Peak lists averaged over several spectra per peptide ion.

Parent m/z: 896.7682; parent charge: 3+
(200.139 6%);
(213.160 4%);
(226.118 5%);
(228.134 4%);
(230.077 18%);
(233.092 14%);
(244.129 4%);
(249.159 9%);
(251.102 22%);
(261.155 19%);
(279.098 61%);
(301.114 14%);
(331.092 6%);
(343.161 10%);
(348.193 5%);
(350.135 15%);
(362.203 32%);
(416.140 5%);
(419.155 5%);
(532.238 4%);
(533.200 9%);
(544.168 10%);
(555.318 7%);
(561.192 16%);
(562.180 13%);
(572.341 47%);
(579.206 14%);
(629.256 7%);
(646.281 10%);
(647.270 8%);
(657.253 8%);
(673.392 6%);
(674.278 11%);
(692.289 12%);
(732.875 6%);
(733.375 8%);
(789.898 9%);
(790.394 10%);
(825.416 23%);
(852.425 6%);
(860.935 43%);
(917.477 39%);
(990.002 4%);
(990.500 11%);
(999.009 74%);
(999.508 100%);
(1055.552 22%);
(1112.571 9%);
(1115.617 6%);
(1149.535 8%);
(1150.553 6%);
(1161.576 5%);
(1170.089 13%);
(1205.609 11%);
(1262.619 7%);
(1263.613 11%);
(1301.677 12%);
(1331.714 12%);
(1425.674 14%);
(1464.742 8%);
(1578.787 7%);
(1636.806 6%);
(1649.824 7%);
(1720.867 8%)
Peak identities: 261.155: y2; 362.203: y3; 572.341: y5; 673.392: y6; 1115.617: y10; 1301.677: y12; 1464.742: y13; 732.875: y13++; 1578.787: y14; 789.898: y14++; 1649.824: y15; 825.416: y15++; 1720.867: y16; 860.935: y16++; 917.477: y17++; 999.009: y18++; 1055.552: y19++; 1112.571: y20++; 1170.089: y21++; 1205.609: y22++; 279.098: b2; 350.135: b3; 579.206: b5; 692.289: b6; 244.129: y2-NH3; 555.318: y5-NH3; 852.425: y16-NH3++; 990.002: y18-H2O++; 990.500: y18-NH3++; 1161.576: y21-NH3++; 561.192: b5-H2O; 562.180: b5-NH3; 674.278: b6-H2O; 251.102: a2; 200.139: int. NI-CO; 228.134: int. NI; 230.077: int. N[Deamidated]N; 301.114: int. AN[Deamidated]N; 343.161: int. N[Deamidated]NI; 348.193: int. YLA; 416.140: int. DAN[Deamidated]N; 733.375: y13++ 13C; 790.394: y14++ 13C; 999.508: y18++ 13C
Match: YDAN[Deamidated]NIYLAANYGETRNATPITNK
P(correct): 75%
Competing matches: YDANN[Deamidated]IYLAANYGETRNATPITNK (prob. 25%)
Taxon: Escherichia coli

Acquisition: The sample is from Escherichia coli. Spectra were acquired by HCD fragmentation.